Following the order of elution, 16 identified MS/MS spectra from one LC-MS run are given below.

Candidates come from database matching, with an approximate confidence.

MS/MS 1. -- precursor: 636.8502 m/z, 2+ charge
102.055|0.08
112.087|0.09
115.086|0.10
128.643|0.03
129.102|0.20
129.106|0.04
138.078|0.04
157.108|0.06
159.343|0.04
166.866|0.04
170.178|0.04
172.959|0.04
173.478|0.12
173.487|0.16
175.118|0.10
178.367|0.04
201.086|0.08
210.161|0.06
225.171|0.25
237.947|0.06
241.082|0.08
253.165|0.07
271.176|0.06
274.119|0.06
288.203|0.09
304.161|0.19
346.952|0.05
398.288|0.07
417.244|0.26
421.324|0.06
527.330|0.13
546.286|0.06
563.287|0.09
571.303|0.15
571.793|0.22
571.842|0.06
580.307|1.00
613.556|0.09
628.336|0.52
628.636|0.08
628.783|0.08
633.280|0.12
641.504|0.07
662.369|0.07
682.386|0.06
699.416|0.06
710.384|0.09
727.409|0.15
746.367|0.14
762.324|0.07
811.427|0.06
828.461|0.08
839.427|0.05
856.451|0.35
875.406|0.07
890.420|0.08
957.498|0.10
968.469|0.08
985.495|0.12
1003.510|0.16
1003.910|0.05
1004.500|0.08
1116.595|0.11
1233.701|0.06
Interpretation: RLKEAEEERL [99%]
Calculated monoisotopic mass: 1271.6834 Da
Precursor mass error: +1.9 ppm
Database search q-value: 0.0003
Order taken from the database: A5-E6
Assignments: 288.203 y2 | 417.244 y3 | 546.286 y4 | 746.367 y6 | 875.406 y7 | 1003.510 y8 | 1116.595 y9 | 398.288 b3 | 527.330 b4 | 727.409 b6 | 856.451 b7 | 985.495 b8 | 571.303 b9^2+ | 271.176 y2-17 | 253.165 b2-17 | 710.384 b6-17 | 839.427 b7-17 | 968.469 b8-17 | 699.416 a6 | 828.461 a7 | 957.498 a8 | 628.336 precursor-17^2+ | 102.055 E immonium | 112.087 R-17 immonium

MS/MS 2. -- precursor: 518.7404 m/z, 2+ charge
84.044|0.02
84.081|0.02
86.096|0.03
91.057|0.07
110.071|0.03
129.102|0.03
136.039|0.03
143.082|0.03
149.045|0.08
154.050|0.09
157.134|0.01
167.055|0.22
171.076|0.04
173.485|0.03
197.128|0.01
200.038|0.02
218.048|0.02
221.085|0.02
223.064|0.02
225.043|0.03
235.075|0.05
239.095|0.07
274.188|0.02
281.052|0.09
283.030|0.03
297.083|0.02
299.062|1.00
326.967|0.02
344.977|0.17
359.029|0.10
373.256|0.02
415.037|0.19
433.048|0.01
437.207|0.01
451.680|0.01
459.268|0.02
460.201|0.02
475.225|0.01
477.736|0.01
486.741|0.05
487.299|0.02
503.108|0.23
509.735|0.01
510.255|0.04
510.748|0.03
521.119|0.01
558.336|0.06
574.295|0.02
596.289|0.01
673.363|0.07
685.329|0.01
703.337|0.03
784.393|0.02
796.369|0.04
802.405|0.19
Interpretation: SM[+15.9949]EDANVRV [90%]
Calculated monoisotopic mass: 1035.4655 Da
Precursor mass error: +0.7 ppm
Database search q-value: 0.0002
Order taken from the database: none
Assignments: 274.188 y2 | 373.256 y3 | 487.299 y4 | 558.336 y5 | 673.363 y6 | 802.405 y7 | 475.225 y8^2+ | 235.075 b2 | 460.201 b8^2+ | 784.393 y7-18 | 171.076 b2-64 | 486.741 precursor-64^2+ | 509.735 precursor-18^2+ | 84.044 E-18 immonium

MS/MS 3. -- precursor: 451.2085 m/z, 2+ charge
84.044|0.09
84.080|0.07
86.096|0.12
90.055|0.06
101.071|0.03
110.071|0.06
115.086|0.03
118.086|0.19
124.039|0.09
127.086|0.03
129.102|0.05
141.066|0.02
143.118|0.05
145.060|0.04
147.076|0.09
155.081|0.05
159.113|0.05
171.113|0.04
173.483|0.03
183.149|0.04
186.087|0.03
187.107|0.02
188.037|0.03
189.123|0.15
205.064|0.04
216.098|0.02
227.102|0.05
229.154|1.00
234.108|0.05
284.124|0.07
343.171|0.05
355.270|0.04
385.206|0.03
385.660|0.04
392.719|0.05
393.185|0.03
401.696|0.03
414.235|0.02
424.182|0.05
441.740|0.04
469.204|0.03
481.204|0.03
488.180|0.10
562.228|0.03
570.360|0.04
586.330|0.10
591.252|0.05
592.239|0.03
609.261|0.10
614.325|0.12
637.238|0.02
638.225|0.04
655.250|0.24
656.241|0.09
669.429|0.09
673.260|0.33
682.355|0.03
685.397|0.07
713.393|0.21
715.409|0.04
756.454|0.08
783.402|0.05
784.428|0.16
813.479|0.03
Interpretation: GM[+15.9949]GPEGQPL [90%]
Calculated monoisotopic mass: 900.4011 Da
Precursor mass error: +1.5 ppm
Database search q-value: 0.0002
Order taken from the database: G1-M2, G3-E5, G6-Q7, P8-L9
Assignments: 229.154 y2 | 414.235 y4 | 205.064 b2 | 488.180 b5 | 673.260 b7 | 141.066 b2-64 | 424.182 b5-64 | 481.204 b6-64 | 609.261 b7-64 | 655.250 b7-18 | 284.124 int. GPE | 84.044 E-18 immonium | 86.096 L/I immonium | 101.071 Q immonium

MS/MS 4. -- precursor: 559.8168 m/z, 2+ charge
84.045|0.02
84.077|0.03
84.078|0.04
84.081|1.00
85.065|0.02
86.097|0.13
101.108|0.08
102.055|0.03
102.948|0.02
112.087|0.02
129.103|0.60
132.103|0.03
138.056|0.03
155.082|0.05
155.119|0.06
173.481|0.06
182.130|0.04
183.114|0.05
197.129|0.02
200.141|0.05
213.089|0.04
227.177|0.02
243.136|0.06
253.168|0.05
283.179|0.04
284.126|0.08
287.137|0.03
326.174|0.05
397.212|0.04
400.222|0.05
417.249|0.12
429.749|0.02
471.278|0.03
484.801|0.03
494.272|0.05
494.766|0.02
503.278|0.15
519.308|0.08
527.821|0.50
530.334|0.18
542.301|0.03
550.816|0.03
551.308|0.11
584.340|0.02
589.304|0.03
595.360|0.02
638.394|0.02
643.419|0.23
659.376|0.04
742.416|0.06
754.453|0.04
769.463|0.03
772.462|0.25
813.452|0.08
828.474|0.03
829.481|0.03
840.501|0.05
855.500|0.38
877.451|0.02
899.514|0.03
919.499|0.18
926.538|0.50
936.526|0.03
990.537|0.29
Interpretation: KAM[+15.9949]ELIREL [99%]
Calculated monoisotopic mass: 1117.6165 Da
Precursor mass error: +2.2 ppm
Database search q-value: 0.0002
Order taken from the database: none
Assignments: 132.103 y1 | 417.249 y3 | 530.334 y4 | 643.419 y5 | 772.462 y6 | 919.499 y7 | 990.537 y8 | 200.141 b2 | 589.304 b5 | 429.749 b7^2+ | 494.272 b8^2+ | 243.136 y2-18 | 400.222 y3-17 | 754.453 y6-18 | 855.500 y7-64 | 926.538 y8-64 | 182.130 b2-18 | 183.114 b2-17 | 283.179 b3-64 | 638.394 b6-64 | 101.108 a1 | 527.821 precursor-64^2+ | 550.816 precursor-18^2+ | 551.308 precursor-17^2+ | 84.045 E-18 immonium | 84.081 K-17 immonium | 86.097 L/I immonium | 102.055 E immonium | 112.087 R-17 immonium

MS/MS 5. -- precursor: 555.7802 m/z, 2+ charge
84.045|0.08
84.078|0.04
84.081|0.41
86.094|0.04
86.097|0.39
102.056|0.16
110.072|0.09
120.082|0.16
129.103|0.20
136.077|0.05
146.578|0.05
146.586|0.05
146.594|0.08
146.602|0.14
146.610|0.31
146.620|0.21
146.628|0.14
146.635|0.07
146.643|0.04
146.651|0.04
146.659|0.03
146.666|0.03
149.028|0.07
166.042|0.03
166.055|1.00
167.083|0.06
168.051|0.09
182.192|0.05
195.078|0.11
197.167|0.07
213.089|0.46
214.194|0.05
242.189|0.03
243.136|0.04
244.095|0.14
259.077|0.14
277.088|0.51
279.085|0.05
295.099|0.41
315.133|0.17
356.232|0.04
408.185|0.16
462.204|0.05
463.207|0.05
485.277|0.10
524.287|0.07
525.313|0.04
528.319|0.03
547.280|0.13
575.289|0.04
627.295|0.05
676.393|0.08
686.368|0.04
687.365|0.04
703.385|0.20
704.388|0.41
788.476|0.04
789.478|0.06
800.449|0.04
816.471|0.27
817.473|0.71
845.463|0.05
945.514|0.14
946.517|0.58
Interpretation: KINEAFIEM[+15.9949] [99%]
Calculated monoisotopic mass: 1109.5427 Da
Precursor mass error: +2.8 ppm
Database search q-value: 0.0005
Order taken from the database: K1-I2, A5-F6
Assignments: 166.055 y1 | 295.099 y2 | 408.185 y3 | 242.189 b2 | 356.232 b3 | 485.277 b4 | 703.385 b6 | 816.471 b7 | 945.514 b8 | 277.088 y2-18 | 214.194 a2 | 788.476 a7 | 315.133 int. NEA | 462.204 int. NEAF | 84.045 E-18 immonium | 84.081 K-17 immonium | 86.097 L/I immonium | 102.056 E immonium | 120.082 F immonium

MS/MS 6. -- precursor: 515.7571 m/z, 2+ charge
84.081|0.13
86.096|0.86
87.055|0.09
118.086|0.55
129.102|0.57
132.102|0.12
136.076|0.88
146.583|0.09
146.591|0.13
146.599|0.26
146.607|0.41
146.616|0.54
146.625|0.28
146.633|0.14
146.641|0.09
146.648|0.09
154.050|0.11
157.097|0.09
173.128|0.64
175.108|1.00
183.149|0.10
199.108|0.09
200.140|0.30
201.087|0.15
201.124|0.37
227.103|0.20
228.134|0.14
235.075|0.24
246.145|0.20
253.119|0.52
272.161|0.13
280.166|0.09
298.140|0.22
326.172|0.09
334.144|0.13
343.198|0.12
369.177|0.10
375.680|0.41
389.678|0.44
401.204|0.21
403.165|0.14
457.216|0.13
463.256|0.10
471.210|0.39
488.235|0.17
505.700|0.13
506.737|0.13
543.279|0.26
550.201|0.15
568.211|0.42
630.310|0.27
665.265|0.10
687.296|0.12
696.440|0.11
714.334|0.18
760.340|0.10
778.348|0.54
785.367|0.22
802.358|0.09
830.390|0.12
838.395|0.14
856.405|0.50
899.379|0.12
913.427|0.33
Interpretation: SLAESPEAAGV [99%]
Calculated monoisotopic mass: 1029.4979 Da
Precursor mass error: +1.7 ppm
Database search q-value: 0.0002
Order taken from the database: S1-L2, P6-E7
Assignments: 118.086 y1 | 175.108 y2 | 246.145 y3 | 543.279 y6 | 630.310 y7 | 830.390 y9 | 201.124 b2 | 272.161 b3 | 401.204 b4 | 488.235 b5 | 714.334 b7 | 785.367 b8 | 856.405 b9 | 913.427 b10 | 157.097 y2-18 | 228.134 y3-18 | 838.395 b9-18 | 173.128 a2 | 298.140 int. PEA | 369.177 int. PEAA | 86.096 L/I immonium

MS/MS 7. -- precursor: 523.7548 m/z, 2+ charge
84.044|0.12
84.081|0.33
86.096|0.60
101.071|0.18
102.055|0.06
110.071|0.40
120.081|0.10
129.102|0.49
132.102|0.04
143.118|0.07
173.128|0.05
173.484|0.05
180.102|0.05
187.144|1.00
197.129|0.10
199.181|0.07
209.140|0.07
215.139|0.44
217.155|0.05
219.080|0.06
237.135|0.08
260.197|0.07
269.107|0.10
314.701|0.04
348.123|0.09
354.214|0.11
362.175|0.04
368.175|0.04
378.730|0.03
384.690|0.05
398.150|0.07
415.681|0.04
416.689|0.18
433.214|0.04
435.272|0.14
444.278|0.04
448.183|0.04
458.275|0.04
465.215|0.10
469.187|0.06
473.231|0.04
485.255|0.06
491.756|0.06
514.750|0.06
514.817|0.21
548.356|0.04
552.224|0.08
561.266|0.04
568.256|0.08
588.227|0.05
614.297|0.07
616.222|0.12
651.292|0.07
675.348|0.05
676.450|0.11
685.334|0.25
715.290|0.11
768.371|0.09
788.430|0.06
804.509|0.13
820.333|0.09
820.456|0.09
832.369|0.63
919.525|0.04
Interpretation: TLM[+15.9949]AEMHVV [99%]
Calculated monoisotopic mass: 1045.4936 Da
Precursor mass error: +1.3 ppm
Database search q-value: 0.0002
Order taken from the database: none
Assignments: 217.155 y2 | 354.214 y3 | 485.255 y4 | 614.297 y5 | 685.334 y6 | 832.369 y7 | 416.689 y7^2+ | 473.231 y8^2+ | 215.139 b2 | 362.175 b3 | 433.214 b4 | 415.681 b7^2+ | 465.215 b8^2+ | 768.371 y7-64 | 384.690 y7-64^2+ | 197.129 b2-18 | 187.144 a2 | 491.756 precursor-64^2+ | 514.750 precursor-18^2+ | 209.140 int. HV-28 | 219.080 int. M[+15.9949]A | 237.135 int. HV | 269.107 int. MH | 348.123 int. M[+15.9949]AE | 368.175 int. MHV | 398.150 int. EMH | 469.187 int. AEMH | 84.044 E-18 immonium | 86.096 L/I immonium | 102.055 E immonium | 110.071 H immonium

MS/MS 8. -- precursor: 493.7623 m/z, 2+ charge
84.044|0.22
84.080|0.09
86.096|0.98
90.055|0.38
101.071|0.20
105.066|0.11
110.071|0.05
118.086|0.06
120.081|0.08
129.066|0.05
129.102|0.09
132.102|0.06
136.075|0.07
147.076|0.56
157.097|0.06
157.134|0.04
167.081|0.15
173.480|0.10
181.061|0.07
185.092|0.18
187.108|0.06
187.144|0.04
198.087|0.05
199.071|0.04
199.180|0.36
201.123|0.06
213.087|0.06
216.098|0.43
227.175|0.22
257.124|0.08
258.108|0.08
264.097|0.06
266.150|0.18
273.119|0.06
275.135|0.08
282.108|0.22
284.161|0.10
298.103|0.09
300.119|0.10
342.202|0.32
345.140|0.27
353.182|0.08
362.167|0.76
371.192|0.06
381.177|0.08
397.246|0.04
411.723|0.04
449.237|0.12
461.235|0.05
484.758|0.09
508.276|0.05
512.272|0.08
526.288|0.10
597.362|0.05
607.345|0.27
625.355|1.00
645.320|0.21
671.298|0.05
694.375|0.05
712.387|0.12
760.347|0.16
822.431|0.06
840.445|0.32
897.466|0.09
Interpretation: LLDPSVSQGA [99%]
Calculated monoisotopic mass: 985.5080 Da
Precursor mass error: +2.0 ppm
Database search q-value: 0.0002
Order taken from the database: P4-S5
Assignments: 90.055 y1 | 147.076 y2 | 275.135 y3 | 362.167 y4 | 461.235 y5 | 645.320 y7 | 760.347 y8 | 227.175 b2 | 342.202 b3 | 526.288 b5 | 625.355 b6 | 712.387 b7 | 840.445 b8 | 897.466 b9 | 129.066 y2-18 | 257.124 y3-18 | 258.108 y3-17 | 345.140 y4-17 | 508.276 b5-18 | 607.345 b6-18 | 694.375 b7-18 | 822.431 b8-18 | 199.180 a2 | 597.362 a6 | 484.758 precursor-18^2+ | 157.097 int. PS-28 | 167.081 int. PS-18 | 185.092 int. PS | 187.108 int. SV | 198.087 int. SQ-18 | 213.087 int. DP | 216.098 int. SQ | 266.150 int. PSV-18 | 273.119 int. SQG | 282.108 int. DPS-18 | 284.161 int. PSV | 300.119 int. DPS | 371.192 int. PSVS | 84.044 Q-17 immonium | 86.096 L/I immonium | 101.071 Q immonium

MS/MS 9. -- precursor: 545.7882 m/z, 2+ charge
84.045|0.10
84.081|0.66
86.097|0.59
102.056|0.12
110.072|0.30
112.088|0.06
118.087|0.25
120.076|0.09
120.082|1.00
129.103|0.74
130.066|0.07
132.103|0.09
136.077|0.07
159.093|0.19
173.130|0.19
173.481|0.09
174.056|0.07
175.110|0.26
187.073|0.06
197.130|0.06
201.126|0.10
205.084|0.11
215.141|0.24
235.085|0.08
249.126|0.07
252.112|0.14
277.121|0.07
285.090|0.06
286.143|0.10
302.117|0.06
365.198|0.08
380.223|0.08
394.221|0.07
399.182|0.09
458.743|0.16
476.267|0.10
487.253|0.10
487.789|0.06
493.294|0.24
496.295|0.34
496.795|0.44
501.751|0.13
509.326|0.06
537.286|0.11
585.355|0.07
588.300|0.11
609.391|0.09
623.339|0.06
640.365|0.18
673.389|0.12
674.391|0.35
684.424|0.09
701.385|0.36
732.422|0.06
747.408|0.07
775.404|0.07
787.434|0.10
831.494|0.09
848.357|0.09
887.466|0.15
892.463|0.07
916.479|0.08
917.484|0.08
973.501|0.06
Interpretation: KLNHFFEGV [99%]
Calculated monoisotopic mass: 1089.5607 Da
Precursor mass error: +1.0 ppm
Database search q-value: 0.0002
Order taken from the database: K1-H4
Assignments: 118.087 y1 | 175.110 y2 | 493.294 b4 | 640.365 b5 | 787.434 b6 | 394.221 b6^2+ | 916.479 b7 | 458.743 b7^2+ | 973.501 b8 | 487.253 b8^2+ | 286.143 y3-18 | 476.267 b4-17 | 623.339 b5-17 | 537.286 precursor-17^2+ | 365.198 int. LNH | 399.182 int. NHF | 84.045 E-18 immonium | 84.081 K-17 immonium | 86.097 L/I immonium | 102.056 E immonium | 110.072 H immonium | 120.082 F immonium | 917.484 b7 iso1

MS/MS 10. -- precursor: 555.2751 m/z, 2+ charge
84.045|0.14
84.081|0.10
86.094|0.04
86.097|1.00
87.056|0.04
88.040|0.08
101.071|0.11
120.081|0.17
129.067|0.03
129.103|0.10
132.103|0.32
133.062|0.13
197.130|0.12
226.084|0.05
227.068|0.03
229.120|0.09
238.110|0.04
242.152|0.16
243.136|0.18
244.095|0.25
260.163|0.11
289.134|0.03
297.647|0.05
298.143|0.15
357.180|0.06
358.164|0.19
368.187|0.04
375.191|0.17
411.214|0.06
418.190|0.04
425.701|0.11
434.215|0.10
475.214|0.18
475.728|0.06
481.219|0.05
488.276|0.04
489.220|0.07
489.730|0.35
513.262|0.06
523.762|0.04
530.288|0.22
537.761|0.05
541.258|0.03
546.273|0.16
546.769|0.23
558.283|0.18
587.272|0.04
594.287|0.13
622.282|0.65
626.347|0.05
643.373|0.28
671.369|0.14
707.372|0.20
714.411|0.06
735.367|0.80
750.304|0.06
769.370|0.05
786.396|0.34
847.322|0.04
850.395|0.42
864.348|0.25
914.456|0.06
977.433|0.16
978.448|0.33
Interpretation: RM[+15.9949]NGFIDQI [99%]
Calculated monoisotopic mass: 1108.5335 Da
Precursor mass error: +1.9 ppm
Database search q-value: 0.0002
Order taken from the database: R1-N3
Assignments: 132.103 y1 | 260.163 y2 | 375.191 y3 | 488.276 y4 | 418.190 b3 | 475.214 b4 | 238.110 b4^2+ | 622.282 b5 | 735.367 b6 | 368.187 b6^2+ | 850.395 b7 | 425.701 b7^2+ | 978.448 b8 | 489.730 b8^2+ | 242.152 y2-18 | 243.136 y2-17 | 357.180 y3-18 | 358.164 y3-17 | 411.214 b4-64 | 558.283 b5-64 | 671.369 b6-64 | 786.396 b7-64 | 914.456 b8-64 | 481.219 b8-17^2+ | 594.287 a5 | 707.372 a6 | 546.273 precursor-18^2+ | 546.769 precursor-17^2+ | 229.120 int. ID | 244.095 int. DQ | 84.045 Q-17 immonium | 86.097 L/I immonium | 87.056 N immonium | 88.040 D immonium | 101.071 Q immonium | 120.081 F immonium

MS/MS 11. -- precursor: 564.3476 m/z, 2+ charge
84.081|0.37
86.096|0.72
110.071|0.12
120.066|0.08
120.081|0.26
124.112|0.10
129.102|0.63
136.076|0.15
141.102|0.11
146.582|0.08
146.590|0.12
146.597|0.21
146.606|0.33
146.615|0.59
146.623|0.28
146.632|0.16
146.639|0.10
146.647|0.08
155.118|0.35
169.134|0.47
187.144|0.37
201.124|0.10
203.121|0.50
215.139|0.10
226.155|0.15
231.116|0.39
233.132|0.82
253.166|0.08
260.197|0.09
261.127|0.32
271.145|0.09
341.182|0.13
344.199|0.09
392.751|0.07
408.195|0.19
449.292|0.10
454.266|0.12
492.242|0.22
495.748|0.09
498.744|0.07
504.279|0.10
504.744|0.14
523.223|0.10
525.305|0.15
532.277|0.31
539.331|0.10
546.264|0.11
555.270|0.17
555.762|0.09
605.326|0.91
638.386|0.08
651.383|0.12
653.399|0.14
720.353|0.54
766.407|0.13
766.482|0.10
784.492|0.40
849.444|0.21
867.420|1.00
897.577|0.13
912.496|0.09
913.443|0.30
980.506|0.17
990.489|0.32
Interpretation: VMLPKDIAKL [90%]
Calculated monoisotopic mass: 1126.6784 Da
Precursor mass error: +2.0 ppm
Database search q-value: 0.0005
Order taken from the database: V1-M2, P4-A8, K9-L10
Assignments: 260.197 y2 | 784.492 y7 | 392.751 y7^2+ | 897.577 y8 | 449.292 y8^2+ | 231.116 b2 | 344.199 b3 | 766.482 y7-18 | 203.121 a2 | 84.081 K-17 immonium | 86.096 L/I immonium
Likely also present: M[+15.9949]LFDIREST (2+), giving 120.066 y1 | 261.127 b2 | 408.195 b3 | 492.242 y4 | 523.223 b4 | 605.326 y5 | 720.353 y6 | 867.420 y7 | 980.506 y8

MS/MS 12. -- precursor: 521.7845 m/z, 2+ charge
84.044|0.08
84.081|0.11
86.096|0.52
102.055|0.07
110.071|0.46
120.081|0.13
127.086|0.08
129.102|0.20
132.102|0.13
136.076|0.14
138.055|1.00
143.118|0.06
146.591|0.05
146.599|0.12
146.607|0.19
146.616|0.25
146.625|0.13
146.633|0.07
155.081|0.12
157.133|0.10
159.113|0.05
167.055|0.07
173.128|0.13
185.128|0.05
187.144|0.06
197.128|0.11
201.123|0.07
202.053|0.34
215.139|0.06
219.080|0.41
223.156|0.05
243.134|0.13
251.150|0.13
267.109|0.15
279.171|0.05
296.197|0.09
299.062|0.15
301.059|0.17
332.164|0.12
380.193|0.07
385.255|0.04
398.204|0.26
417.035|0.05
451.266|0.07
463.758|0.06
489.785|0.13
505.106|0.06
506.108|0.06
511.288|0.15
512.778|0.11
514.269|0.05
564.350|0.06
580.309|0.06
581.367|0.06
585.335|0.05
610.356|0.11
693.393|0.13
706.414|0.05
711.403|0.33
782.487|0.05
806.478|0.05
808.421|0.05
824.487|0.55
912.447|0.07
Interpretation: AM[+15.9949]LTVLHEI [99%]
Calculated monoisotopic mass: 1041.5529 Da
Precursor mass error: +1.5 ppm
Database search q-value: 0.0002
Order taken from the database: A1-M2, H7-E8
Assignments: 132.102 y1 | 398.204 y3 | 511.288 y4 | 610.356 y5 | 711.403 y6 | 824.487 y7 | 219.080 b2 | 332.164 b3 | 243.134 y2-18 | 380.193 y3-18 | 693.393 y6-18 | 806.478 y7-18 | 155.081 b2-64 | 514.269 b5-18 | 581.367 b6-64 | 489.785 precursor-64^2+ | 512.778 precursor-18^2+ | 451.266 int. TVLH | 84.044 E-18 immonium | 86.096 L/I immonium | 102.055 E immonium | 110.071 H immonium

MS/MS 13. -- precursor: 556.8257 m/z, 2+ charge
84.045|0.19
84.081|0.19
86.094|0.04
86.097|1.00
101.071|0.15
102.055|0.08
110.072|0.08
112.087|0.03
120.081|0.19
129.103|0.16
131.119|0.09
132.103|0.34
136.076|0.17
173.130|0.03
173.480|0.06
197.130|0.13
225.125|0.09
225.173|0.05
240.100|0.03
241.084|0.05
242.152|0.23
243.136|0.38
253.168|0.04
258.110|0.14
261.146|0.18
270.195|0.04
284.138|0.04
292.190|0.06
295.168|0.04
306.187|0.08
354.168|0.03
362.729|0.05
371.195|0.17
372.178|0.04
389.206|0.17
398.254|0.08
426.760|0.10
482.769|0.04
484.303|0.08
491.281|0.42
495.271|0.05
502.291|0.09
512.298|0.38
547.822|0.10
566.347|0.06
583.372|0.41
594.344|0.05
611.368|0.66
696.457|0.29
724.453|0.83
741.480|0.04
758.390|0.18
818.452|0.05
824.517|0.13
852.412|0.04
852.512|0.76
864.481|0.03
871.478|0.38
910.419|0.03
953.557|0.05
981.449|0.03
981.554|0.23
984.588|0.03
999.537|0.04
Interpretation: RIQNVIQEL [99%]
Calculated monoisotopic mass: 1111.6350 Da
Precursor mass error: +1.7 ppm
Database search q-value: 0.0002
Order taken from the database: R1-I2
Assignments: 132.103 y1 | 261.146 y2 | 389.206 y3 | 502.291 y4 | 270.195 b2 | 398.254 b3 | 512.298 b4 | 611.368 b5 | 306.187 b5^2+ | 724.453 b6 | 362.729 b6^2+ | 852.512 b7 | 426.760 b7^2+ | 981.554 b8 | 491.281 b8^2+ | 243.136 y2-18 | 371.195 y3-18 | 372.178 y3-17 | 253.168 b2-17 | 495.271 b4-17 | 594.344 b5-17 | 482.769 b8-17^2+ | 484.303 a4 | 583.372 a5 | 696.457 a6 | 824.517 a7 | 953.557 a8 | 547.822 precursor-18^2+ | 240.100 int. QE-18 | 242.152 int. IQ | 258.110 int. QE | 84.045 E-18 immonium | 86.097 L/I immonium | 101.071 Q immonium | 102.055 E immonium | 112.087 R-17 immonium

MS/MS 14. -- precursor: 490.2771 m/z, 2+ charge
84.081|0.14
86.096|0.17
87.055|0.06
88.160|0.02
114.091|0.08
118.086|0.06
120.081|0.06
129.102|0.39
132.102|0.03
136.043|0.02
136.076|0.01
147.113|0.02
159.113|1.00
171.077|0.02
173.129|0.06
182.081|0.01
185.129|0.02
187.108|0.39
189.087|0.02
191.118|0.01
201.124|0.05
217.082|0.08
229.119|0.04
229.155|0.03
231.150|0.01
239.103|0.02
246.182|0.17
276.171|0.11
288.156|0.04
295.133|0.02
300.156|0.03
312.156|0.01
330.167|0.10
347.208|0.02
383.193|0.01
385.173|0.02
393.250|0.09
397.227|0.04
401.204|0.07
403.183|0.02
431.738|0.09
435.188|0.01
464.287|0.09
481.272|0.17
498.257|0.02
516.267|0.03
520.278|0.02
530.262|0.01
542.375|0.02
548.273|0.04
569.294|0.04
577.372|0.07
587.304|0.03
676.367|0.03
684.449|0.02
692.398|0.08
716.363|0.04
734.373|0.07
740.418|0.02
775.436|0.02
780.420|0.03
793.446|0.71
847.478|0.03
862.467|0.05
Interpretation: SVTDLAFKV [99%]
Calculated monoisotopic mass: 978.5386 Da
Precursor mass error: +1.1 ppm
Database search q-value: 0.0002
Order taken from the database: S1-V2
Assignments: 118.086 y1 | 246.182 y2 | 393.250 y3 | 464.287 y4 | 577.372 y5 | 692.398 y6 | 793.446 y7 | 397.227 y7^2+ | 187.108 b2 | 288.156 b3 | 403.183 b4 | 516.267 b5 | 587.304 b6 | 734.373 b7 | 862.467 b8 | 431.738 b8^2+ | 229.155 y2-17 | 775.436 y7-18 | 385.173 b4-18 | 498.257 b5-18 | 569.294 b6-18 | 716.363 b7-18 | 159.113 a2 | 481.272 precursor-18^2+ | 173.129 int. VT-28 | 185.129 int. LA | 189.087 int. TD-28 | 201.124 int. VT | 217.082 int. TD | 229.119 int. DL | 276.171 int. FK | 300.156 int. DLA | 312.156 int. TDL-18 | 330.167 int. TDL | 347.208 int. AFK | 401.204 int. TDLA | 84.081 K-17 immonium | 86.096 L/I immonium | 120.081 F immonium

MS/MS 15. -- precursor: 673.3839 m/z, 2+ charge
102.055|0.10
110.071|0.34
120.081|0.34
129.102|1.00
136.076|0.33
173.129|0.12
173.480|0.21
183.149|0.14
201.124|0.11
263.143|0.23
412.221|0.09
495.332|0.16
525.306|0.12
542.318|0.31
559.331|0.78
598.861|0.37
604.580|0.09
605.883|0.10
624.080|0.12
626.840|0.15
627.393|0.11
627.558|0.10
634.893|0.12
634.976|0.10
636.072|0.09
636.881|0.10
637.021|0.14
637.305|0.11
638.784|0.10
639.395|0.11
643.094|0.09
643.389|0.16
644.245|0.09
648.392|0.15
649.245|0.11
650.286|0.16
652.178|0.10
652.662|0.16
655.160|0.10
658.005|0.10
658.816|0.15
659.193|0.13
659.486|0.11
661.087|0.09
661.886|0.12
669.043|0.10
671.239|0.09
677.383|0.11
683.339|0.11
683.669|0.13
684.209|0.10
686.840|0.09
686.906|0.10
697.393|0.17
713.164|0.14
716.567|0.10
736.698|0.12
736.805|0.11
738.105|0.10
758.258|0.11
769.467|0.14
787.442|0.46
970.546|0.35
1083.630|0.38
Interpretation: KM[+15.9949]LGIPISNILM [90%]
Calculated monoisotopic mass: 1344.7509 Da
Precursor mass error: +1.7 ppm
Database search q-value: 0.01
Order taken from the database: K1-I5, P6-I7, S8-N9
Assignments: 263.143 y2 | 787.442 y7 | 559.331 b5 | 769.467 b7 | 970.546 b9 | 1083.630 b10 | 542.318 b10^2+ | 598.861 b11^2+ | 495.332 b5-64 | 412.221 int. PISN | 525.306 int. PISNI

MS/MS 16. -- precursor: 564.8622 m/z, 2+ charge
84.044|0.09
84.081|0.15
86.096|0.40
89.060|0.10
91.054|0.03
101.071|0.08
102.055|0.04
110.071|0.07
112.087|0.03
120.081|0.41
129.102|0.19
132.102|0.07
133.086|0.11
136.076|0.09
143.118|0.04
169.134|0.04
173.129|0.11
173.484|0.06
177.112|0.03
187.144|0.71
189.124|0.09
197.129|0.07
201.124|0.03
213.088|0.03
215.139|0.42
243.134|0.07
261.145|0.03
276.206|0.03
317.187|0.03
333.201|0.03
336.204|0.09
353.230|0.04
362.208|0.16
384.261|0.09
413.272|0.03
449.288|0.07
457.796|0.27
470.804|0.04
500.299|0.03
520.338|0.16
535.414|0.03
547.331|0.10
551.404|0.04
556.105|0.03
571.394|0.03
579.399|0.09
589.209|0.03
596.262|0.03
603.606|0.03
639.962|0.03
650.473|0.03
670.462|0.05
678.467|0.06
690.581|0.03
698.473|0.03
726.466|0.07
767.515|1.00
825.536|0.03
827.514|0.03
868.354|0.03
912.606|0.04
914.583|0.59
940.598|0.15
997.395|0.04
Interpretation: TLFPVRLLVA [99%]
Calculated monoisotopic mass: 1127.7067 Da
Precursor mass error: +2.8 ppm
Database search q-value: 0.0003
Order taken from the database: T1-L2, R6-L7
Assignments: 189.124 y2 | 571.394 y5 | 670.462 y6 | 767.515 y7 | 384.261 y7^2+ | 914.583 y8 | 457.796 y8^2+ | 215.139 b2 | 362.208 b3 | 827.514 b7 | 940.598 b8 | 470.804 b8^2+ | 520.338 b9^2+ | 197.129 b2-18 | 187.144 a2 | 912.606 a8 | 353.230 int. PVR | 500.299 int. FPVR | 579.399 int. PVRLL | 678.467 int. PVRLLV | 86.096 L/I immonium | 112.087 R-17 immonium | 120.081 F immonium

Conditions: Biological source: Homo sapiens. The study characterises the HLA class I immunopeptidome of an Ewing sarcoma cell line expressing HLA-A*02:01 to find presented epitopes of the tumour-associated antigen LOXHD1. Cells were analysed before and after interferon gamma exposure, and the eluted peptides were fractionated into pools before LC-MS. Proteolytic digestion was not part of the sample preparation. Spectra were acquired by HCD fragmentation; the instrument was Orbitrap Fusion.